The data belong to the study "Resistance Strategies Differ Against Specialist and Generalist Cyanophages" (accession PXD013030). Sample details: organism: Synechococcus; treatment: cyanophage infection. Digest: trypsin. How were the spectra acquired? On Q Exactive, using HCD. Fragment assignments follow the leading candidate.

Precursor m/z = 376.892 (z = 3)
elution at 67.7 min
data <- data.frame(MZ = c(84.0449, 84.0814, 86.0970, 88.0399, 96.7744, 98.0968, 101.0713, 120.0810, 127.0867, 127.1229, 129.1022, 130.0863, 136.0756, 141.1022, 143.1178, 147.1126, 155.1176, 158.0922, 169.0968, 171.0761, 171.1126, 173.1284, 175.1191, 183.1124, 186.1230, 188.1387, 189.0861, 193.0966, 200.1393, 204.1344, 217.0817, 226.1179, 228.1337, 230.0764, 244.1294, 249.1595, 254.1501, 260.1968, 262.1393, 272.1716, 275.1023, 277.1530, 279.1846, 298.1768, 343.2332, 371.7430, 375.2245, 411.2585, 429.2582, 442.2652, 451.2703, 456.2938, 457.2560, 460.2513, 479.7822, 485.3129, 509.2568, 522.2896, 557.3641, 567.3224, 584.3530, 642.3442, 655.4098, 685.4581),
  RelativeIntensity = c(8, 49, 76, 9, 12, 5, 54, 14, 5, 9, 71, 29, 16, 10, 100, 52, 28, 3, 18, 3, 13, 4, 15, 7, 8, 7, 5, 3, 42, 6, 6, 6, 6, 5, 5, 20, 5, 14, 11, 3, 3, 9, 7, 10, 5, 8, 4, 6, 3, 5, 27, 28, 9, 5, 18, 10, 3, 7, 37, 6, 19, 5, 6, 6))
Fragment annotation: 147.11: y1 | 260.20: y2 | 557.36: y5 | 279.18: y5²⁺ | 685.46: y6 | 343.23: y6²⁺ | 429.26: y7²⁺ | 479.78: y8²⁺ | 171.11: b2 | 129.10: y1-H2O | 130.09: y1-NH3 | 254.15: b3-H2O | 143.12: a2 | 298.18: internal-PSI | 411.26: internal-PSII | 84.08: imm(K-NH3) | 86.10: imm(L/I)
Proposed peptides:
1) AVTD[Carbamidomethyl]KPSIIK, tentative, 60%
2) AVTDK[Carbamidomethyl]PSIIK, doubtful, 10%
Too few site-determining ions to place the modification firmly.